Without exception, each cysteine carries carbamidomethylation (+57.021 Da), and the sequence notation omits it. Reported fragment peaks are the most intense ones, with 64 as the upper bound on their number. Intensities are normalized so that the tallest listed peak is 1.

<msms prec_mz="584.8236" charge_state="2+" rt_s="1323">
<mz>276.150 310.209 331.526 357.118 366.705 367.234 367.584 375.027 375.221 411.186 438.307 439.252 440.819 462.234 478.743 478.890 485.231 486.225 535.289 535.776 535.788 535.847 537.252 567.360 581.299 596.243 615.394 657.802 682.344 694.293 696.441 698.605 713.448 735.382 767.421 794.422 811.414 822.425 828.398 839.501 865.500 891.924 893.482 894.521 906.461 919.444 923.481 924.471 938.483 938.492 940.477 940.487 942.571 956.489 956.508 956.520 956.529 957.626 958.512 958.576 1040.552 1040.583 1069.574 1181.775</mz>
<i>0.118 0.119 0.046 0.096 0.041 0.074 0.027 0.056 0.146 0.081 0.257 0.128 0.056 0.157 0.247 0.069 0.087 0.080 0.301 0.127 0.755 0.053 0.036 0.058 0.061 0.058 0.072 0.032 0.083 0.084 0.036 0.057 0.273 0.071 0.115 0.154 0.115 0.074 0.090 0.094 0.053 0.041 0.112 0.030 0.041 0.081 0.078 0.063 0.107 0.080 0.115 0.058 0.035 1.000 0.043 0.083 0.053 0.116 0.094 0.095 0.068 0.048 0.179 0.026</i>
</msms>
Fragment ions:
276.15: y2
310.21: internal PIV
375.22: y3
438.31: internal KPIV
439.25: internal PIVE
478.74: y7^2+
535.29: y8^2+
567.36: y5-H2O
696.44: y6-NH3
713.45: y6
794.42: b6
893.48: b7
938.48: y7-H2O
956.49: y7
1069.57: y8
Sequences that fit:
#1 VIY[+79.9663]KPIVEK (99%)
Formula: C53H90N11O16P | Explained intensity: 44% | Protein: N-acetyltransferase ESCO2 (ESCO2, Q56NI9) | Position in protein: 170-178 | Residues the ladder does not order: K4-I6, E8-K9

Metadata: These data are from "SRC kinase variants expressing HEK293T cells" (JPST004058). Material from Homo sapiens was analysed. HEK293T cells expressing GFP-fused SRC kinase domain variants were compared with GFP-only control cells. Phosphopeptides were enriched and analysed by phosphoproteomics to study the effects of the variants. The sample: strain: HEK293T; material: cell lysate; extract: TiO2 phosphopeptide enrichment. Proteins were proteolysed with trypsin.